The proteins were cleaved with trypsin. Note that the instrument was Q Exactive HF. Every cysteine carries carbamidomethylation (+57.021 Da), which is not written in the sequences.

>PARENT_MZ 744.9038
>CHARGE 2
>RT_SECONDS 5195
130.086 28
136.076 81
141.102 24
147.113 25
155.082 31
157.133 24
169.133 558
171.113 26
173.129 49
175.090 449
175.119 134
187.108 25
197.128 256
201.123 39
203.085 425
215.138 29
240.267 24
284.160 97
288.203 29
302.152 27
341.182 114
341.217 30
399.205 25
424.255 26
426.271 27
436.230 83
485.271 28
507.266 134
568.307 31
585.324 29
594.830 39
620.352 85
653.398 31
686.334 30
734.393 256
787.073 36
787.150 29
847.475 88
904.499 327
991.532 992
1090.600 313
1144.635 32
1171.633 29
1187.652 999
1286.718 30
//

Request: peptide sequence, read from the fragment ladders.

The precursor ion (m/z 744.9038, charge 2+) has a neutral mass of 1487.793 Da.

y fragments, read from the C-terminus, starting with one water and one proton (19.018):
y1 175.119: +156.101 = R
y3 436.230: +261.111 = possibly F + N (order not shown)
y4 507.266: +71.036 = A
y5 620.352: +113.086 = L/I
y6 734.393: +114.041 = N
y7 847.475: +113.082 = L/I
y8 904.499: +57.024 = G
y9 991.532: +87.033 = S
y10 1090.600: +99.068 = V
y11 1187.652: +97.052 = P
y12 1286.718: +99.066 = V
From the final y ion to the whole peptide (MH+): 202.08 = possibly A + M, or T + T (order not shown)

Stepping through the b ions from the N-terminus, beginning from a proton (1.007):
b2 203.085: +202.078 = possibly A + M, or D + S, or T + T (order not shown)
b3 302.152: +99.067 = V
b4 399.205: +97.053 = P

These steps get as far as (202.078 Da)VPVSGLNLA(261.111 Da)R, leaving the gaps open. Leu and Ile weigh the same, so both are written L.

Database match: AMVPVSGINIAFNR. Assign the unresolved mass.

AM weighs 202.078, for the gap of 202.078.
FN weighs 261.111, for the gap of 261.111.
Peptide mass: 1487.792 Da (calculated).

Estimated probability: 0.99
Fragment assignments:
169.13  internal VP-CO
171.11  internal GI
175.09  a2
175.12  y1
187.11  internal VS
197.13  internal VP
203.09  b2
284.16  internal PVS
302.15  b3
341.18  internal PVSG
341.22  internal INI
399.21  b4
436.23  y3
507.27  y4
568.31  internal PVSGIN
585.32  y11-H2O++
620.35  y5
734.39  y6
847.48  y7
904.50  y8
991.53  y9
1090.60  y10
1187.65  y11
1286.72  y12